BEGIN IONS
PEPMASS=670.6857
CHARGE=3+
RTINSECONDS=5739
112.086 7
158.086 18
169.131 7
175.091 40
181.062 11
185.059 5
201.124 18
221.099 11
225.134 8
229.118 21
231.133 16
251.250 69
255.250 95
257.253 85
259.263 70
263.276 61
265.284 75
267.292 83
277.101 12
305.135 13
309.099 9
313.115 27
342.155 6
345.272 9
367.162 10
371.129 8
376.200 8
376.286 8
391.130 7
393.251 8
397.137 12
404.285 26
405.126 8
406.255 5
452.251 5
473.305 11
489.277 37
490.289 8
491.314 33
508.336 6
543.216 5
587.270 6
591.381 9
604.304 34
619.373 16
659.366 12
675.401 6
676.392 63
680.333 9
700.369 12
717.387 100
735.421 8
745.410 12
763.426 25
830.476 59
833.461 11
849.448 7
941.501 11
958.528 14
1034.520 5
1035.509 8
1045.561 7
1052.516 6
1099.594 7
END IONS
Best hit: (tmtpro)-VSQGSSDSQILDLSNR
Confidence: high
Mods: a TMTpro tag on the N-terminus
Error: +0.1 ppm
Intensity explained: 34%
Bonds covered: 11 of 15
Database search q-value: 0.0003
Precursor neutral mass: 2009.035 Da
Peak identities: 717.387 = y(6), 676.392 = b(4), 830.476 = y(7), 489.277 = y(4), 604.304 = y(5), 491.314 = b(2), 404.285 = b(1), 763.426 = b(5), 619.373 = b(3), 958.528 = y(8), 659.366 = b(4)-NH3, 745.410 = b(5)-H2O, 941.501 = y(8)-NH3, 473.305 = b(2)-H2O, 591.381 = a(3), 376.286 = a(1), 1045.561 = y(9), 112.086 = R-NH3 immonium, 1052.516 = b(8)

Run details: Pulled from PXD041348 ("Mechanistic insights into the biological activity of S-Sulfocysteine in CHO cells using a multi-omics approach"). The biological source of the sample is Cricetulus griseus. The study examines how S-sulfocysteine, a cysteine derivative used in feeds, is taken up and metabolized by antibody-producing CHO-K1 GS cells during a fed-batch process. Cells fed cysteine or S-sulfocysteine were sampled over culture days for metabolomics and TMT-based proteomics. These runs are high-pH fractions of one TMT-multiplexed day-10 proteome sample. The sample: run type: fraction series; strain: CHO-K1 GS; material: cells; extract: tryptic peptides, high pH reversed-phase fraction; fraction: fraction 2. The peptides result from digestion with trypsin. Analysis was carried out on timsTOF Pro.